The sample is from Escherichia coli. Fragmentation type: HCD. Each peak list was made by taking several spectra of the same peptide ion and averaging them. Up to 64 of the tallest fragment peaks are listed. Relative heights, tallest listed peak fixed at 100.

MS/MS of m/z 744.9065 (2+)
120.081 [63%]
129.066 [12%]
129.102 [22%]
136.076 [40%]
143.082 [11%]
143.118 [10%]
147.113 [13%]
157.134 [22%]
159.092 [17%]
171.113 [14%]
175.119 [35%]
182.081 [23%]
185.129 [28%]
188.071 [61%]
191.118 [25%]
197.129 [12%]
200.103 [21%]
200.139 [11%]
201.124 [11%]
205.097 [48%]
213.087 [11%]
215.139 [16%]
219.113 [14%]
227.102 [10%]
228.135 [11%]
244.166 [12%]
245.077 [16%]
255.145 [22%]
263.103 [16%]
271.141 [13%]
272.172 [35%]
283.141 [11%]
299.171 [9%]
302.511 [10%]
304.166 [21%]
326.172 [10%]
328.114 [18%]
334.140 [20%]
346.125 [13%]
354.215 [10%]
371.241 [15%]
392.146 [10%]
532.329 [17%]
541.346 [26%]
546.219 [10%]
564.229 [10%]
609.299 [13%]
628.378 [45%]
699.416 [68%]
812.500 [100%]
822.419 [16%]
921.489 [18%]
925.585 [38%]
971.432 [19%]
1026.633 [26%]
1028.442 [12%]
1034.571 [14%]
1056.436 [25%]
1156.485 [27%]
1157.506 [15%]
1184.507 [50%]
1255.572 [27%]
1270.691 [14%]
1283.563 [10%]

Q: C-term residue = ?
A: Arginine, R.

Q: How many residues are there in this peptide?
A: Number of residues: 14.

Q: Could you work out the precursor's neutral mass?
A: Applying (m/z − 1.00728) × 2 yields 1487.798 Da.

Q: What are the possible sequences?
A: AFDETILASGIVPR
ID confidence: firm, 99%
Also possible: none close

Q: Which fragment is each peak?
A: 120.081: immonium F, 143.118: internal GI-CO, 157.134: internal LA-CO, 171.113: internal GI, 175.119: y1+, 185.129: internal LA, 191.118: a2+, 197.129: internal VP, 215.139: internal TI, 219.113: b2+, 245.077: internal DE, 255.145: y2-NH3+, 263.103: internal FD, 272.172: y2+, 328.114: internal DET-H2O, 334.140: b3+, 346.125: internal DET, 354.215: y3-NH3+, 371.241: y3+, 392.146: internal FDE, 541.346: y5+, 546.219: b5-H2O+, 564.229: b5+, 628.378: y6+, 699.416: y7+, 812.500: y8+, 925.585: y9+, 1026.633: y10+, 1270.691: y12+